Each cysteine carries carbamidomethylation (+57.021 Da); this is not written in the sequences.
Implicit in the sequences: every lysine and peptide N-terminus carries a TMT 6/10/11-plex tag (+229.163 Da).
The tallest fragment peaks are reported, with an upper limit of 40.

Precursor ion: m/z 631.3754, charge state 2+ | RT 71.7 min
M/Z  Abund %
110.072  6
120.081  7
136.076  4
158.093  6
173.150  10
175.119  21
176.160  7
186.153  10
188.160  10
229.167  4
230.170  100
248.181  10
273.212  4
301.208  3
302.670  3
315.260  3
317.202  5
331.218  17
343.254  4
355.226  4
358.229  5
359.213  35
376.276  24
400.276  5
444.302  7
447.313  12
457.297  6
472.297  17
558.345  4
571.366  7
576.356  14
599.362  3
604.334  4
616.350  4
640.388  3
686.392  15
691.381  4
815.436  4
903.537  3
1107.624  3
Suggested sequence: ELVDEAK
Estimated confidence: 0.99
Mods: only the fixed ones | Explained intensity: 63% | Bonds covered: 6 of 6 | Residues whose order the peaks leave open: none
Peaks accounted for: 376.276 [y1]; 447.313 [y2]; 576.356 [y3]; 691.381 [y4]; 903.537 [y6]; 359.213 [b1]; 472.297 [b2]; 571.366 [b3]; 686.392 [b4]; 815.436 [b5]; 558.345 [y3-H2O]; 331.218 [a1]; 444.302 [a2]; 230.170 [cleaved tag]

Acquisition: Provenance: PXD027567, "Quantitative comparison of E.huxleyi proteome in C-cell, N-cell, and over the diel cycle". Species sampled: Emiliania huxleyi. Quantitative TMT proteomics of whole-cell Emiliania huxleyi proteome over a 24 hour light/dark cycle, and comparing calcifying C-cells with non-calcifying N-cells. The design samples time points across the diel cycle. The protein sample was treated with trypsin for digestion. Instrument: Q Exactive HF; fragmentation: HCD.